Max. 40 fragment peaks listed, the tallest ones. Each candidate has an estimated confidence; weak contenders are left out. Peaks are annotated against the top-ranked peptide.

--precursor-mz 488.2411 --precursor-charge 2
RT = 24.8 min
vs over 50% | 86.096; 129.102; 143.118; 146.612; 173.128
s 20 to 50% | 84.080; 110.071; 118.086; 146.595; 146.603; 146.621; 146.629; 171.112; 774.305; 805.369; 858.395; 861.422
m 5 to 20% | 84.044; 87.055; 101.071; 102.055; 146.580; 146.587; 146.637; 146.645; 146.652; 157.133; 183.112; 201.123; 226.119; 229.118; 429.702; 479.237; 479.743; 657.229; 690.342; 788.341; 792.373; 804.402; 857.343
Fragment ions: 84.044 Imm-E-H2O, 84.080 Imm-K-NH3, 86.096 Imm-L/I, 87.055 Imm-N, 102.055 Imm-E, 118.086 y1, 143.118 a2, 171.112 b2, 229.118 y2-H2O, 429.702 b8^2, 479.237 p-H2O^2, 690.342 y6, 788.341 y7-NH3, 805.369 y7, 858.395 b8
Candidate peptides:
1. GLDSNKNEV [0.90]
Calculated monoisotopic mass: 974.4669 Da | Precursor error: +0.8 ppm | Protein: Leucine-rich repeat-containing protein 1 (LRRC1, Q9BTT6) | Protein's organism: Homo sapiens

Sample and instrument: The biological material was derived from Homo sapiens. Recorded for this sample: run type: fraction series; strain: SK-N-MC expressing HLA-A*02:01; material: cells; health: Ewing sarcoma; treatment: interferon gamma; dose: 100 IU/mL; time: 24 h; extract: HLA class I peptides (bb7.2 immunoprecipitation); fraction: 9. The peptides went into the measurement without being digested by a protease. Instrument: Orbitrap Fusion, HCD.